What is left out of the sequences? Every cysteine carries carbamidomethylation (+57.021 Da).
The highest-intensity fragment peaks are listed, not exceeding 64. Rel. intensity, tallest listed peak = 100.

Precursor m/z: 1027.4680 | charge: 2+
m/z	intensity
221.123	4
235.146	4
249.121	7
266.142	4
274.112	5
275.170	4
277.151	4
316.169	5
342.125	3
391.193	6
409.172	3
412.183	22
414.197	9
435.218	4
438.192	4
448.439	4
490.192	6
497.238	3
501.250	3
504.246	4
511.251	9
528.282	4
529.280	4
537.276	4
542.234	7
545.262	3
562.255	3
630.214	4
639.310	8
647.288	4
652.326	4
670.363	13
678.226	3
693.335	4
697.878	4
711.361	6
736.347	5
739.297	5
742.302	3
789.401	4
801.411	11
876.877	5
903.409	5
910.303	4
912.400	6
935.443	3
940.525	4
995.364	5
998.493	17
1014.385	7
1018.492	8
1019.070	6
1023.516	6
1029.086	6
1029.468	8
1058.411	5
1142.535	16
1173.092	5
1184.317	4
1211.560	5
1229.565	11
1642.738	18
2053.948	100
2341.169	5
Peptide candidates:
* TFYVQADSPEDMHSWIK (99%)
Mods: none; Chemical formula: C93H132N22O29S; Calculated mass: 2052.9251 Da; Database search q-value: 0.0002; From protein: Pleckstrin homology domain-containing family A member 2 (PLEKHA2, Q9HB19); Neutral mass: 2052.921 Da
Peak identities:
221.123	4	unknown
235.146	4	unknown
249.121	7	b2
266.142	4	unknown
274.112	5	unknown
275.170	4	unknown
277.151	4	unknown
316.169	5	unknown
342.125	3	internal PED
391.193	6	internal YVQ
409.172	3	unknown
412.183	22	b3
414.197	9	internal VQAD
435.218	4	unknown
438.192	4	unknown
448.439	4	unknown
490.192	6	unknown
497.238	3	unknown
501.250	3	unknown
504.246	4	unknown
511.251	9	b4
528.282	4	unknown
529.280	4	unknown
537.276	4	unknown
542.234	7	unknown
545.262	3	unknown
562.255	3	unknown
630.214	4	unknown
639.310	8	b5
647.288	4	unknown
652.326	4	unknown
670.363	13	y5
678.226	3	unknown
693.335	4	unknown
697.878	4	unknown
711.361	6	unknown
736.347	5	unknown
739.297	5	unknown
742.302	3	unknown
789.401	4	unknown
801.411	11	y6
876.877	5	unknown
903.409	5	y15 2+
910.303	4	unknown
912.400	6	b8
935.443	3	unknown
940.525	4	unknown
995.364	5	unknown
998.493	17	unknown
1014.385	7	unknown
1018.492	8	unknown
1019.070	6	unknown
1023.516	6	unknown
1029.086	6	unknown
1029.468	8	unknown
1058.411	5	unknown
1142.535	16	y9
1173.092	5	unknown
1184.317	4	unknown
1211.560	5	y10-H2O
1229.565	11	y10
1642.738	18	y14
2053.948	100	unknown
2341.169	5	unknown

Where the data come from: The origin of the sample is Homo sapiens. The digest was prepared with trypsin. Spectra were acquired on timsTOF Pro. Fragments with a clear isotope pattern were recalculated as singly charged ions.